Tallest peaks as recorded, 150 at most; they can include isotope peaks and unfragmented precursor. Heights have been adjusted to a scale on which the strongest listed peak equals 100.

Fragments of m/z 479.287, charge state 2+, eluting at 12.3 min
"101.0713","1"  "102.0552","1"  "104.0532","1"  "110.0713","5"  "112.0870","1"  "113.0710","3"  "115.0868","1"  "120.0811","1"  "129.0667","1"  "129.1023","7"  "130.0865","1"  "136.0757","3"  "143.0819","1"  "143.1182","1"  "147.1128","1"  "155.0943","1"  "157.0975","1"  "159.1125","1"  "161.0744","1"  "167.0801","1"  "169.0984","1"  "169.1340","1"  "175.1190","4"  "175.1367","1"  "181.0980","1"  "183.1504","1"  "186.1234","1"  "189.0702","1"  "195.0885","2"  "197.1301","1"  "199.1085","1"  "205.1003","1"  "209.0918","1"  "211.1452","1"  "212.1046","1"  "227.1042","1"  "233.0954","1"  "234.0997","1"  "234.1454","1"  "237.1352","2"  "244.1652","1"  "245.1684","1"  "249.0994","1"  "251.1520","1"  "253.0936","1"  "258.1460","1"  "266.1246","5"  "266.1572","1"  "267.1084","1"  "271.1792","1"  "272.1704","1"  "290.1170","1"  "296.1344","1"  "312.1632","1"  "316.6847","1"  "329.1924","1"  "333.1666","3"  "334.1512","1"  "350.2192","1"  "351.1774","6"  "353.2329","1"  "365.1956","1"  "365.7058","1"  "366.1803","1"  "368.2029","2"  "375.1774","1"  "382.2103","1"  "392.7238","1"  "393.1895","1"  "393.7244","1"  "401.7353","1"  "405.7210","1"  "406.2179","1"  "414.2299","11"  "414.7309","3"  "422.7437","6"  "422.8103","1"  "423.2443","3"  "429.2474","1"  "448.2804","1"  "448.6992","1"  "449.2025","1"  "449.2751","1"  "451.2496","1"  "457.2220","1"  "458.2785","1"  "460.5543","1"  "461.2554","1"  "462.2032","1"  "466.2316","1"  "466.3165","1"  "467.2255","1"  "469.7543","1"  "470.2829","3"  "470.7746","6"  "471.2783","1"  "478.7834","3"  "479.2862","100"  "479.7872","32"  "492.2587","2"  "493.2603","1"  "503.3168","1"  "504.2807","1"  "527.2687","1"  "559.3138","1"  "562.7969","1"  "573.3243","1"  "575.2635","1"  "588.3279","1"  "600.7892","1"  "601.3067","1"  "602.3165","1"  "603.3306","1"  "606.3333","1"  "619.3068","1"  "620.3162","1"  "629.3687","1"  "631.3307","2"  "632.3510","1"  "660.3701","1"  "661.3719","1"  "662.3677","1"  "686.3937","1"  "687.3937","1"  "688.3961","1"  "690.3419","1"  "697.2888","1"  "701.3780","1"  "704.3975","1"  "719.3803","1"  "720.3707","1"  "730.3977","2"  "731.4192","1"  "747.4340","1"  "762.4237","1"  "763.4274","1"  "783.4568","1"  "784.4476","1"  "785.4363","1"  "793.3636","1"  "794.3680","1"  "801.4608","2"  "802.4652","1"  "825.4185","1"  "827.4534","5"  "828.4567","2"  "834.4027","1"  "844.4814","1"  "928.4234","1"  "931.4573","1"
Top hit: IPVRYGPR [99%]
Modified residues: none | Monoisotopic mass: 956.5556 Da | Explained intensity: 65% | Backbone bonds with an ion: 6 of 7 | Source protein: UDP-glucose 4-epimerase (Amuc_1125, B2UR66)
Peak assignments: 112.0870 = immonium R-NH3, 136.0757 = immonium Y, 175.1190 = y1, 183.1504 = a2, 211.1452 = b2, 272.1704 = y2, 312.1632 = y3-NH3, 329.1924 = y3, 353.2329 = int PVR, 365.7058 = y6-NH3^2, 414.2299 = y7-NH3^2, 414.7309 = y7-NH3^2 13C, 422.7437 = y7^2, 423.2443 = y7^2 13C, 466.3165 = b4, 470.2829 = parent-H2O^2, 470.7746 = parent-NH3^2, 471.2783 = parent-NH3^2 13C, 479.2862 = parent^2, 479.7872 = parent^2 13C, 492.2587 = y4, 493.2603 = y4 13C, 629.3687 = b5, 631.3307 = y5-NH3, 686.3937 = b6, 730.3977 = y6-NH3, 747.4340 = y6, 783.4568 = b7, 827.4534 = y7-NH3, 828.4567 = y7-NH3 13C, 844.4814 = y7

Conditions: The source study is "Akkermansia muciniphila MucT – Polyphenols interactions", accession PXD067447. The sample was obtained from Akkermansia muciniphila ATCC BAA-835. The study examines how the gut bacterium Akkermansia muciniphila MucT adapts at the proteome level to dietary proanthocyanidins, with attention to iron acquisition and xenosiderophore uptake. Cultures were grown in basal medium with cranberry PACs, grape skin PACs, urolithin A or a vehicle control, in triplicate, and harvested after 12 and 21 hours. Sample conditions: strain: MucT (ATCC BAA-835); material: cells; medium: basal medium; treatment: vehicle control; time: 21 h. Proteolytic enzyme: trypsin. Fragmentation was carried out by HCD, with Orbitrap Exploris 480 as the instrument.